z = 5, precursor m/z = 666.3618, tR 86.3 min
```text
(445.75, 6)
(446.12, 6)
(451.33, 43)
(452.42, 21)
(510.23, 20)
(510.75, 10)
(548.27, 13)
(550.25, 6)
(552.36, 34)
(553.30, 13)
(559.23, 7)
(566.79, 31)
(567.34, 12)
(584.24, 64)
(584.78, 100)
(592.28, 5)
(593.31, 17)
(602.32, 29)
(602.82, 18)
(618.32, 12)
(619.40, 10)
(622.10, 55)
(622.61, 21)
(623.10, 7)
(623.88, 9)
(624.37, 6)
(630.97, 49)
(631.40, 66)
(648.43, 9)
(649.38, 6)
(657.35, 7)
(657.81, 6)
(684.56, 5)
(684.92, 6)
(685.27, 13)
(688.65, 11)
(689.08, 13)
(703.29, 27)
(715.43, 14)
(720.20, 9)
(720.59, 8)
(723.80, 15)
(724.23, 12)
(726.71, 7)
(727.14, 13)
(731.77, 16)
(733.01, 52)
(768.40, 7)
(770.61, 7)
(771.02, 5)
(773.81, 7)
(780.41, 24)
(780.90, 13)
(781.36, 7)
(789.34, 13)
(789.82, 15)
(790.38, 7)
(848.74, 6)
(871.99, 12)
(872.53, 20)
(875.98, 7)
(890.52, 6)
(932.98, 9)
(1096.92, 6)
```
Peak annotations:
  451.33 y1
  552.36 y2
  553.30 y2 iso1
  618.32 b3
  715.43 y3
  733.01 y14³⁺ or y10²⁺
  768.40 y4-H2O
  789.82 y11²⁺
  872.53 b7-H2O
  875.98 b12²⁺
  890.52 b7
  932.98 b13²⁺
Rank 1: [TMTpro]-IAESGGAELADK[TMTpro]LEAEGYEAYTK[TMTpro], 90%
Calculated monoisotopic mass: 3326.7704 Da; Backbone bonds with an ion: 7 of 22; Source protein: Iron-sulfur cluster assembly ATPase protein SufC (KY5_1843c, A0A291Q538); Position in protein: 227-249; Organism: Streptomyces formicae; Order taken from the database: I1-E3, S4-A7, E8-K12, E14-A20

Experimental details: In terms of species, the sample is from Streptomyces formicae. Sample conditions: material: whole-cell biomass; medium: SFM agar; time: 5 days growth. Digestion was done with trypsin. Fragment spectra were generated by CID and measured on Orbitrap Eclipse. Expect fragment mass errors of up to 0.5 m/z.